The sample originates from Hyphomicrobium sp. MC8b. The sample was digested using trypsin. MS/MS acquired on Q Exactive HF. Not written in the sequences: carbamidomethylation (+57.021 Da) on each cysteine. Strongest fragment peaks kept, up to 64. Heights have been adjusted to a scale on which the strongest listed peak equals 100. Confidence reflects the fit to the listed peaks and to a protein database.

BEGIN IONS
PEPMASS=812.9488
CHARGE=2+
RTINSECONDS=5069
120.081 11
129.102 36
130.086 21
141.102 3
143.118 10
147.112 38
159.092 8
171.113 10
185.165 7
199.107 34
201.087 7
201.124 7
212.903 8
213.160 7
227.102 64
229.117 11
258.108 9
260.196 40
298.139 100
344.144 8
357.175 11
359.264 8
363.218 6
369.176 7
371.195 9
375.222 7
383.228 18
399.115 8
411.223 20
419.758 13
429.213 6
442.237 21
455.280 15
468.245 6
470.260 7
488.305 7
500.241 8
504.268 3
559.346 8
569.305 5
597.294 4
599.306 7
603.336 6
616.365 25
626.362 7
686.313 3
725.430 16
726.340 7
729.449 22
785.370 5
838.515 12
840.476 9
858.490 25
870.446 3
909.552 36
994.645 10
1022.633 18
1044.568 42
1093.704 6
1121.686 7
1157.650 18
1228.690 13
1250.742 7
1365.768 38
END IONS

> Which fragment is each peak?
147.112 is y(1)+, 260.196 is y(2)+, 359.264 is y(3)+, 488.305 is y(4)+, 559.346 is y(5)+, 616.365 is y(6)+, 729.449 is y(7)+, 858.490 is y(8)+, 1044.568 is y(9)+, 1157.650 is y(10)+, 1228.690 is y(11)+, 171.113 is b(2)+, 468.245 is b(5)+, 129.102 is y(1)-H2O+, 130.086 is y(1)-NH3+, 840.476 is y(8)-H2O+, 143.118 is a(2)+, 258.108 is GAE internal, 298.139 is APE internal, 357.175 is GAEV internal, 369.176 is APEA internal, 371.195 is ELGA internal, 411.223 is PEAL internal, 429.213 is LWE internal, 726.340 is PEALWE internal, 159.092 is imm. W

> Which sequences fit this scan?
VAPEALWELGAEVIK
Probability correct: 0.99

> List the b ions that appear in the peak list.
b2 and b5.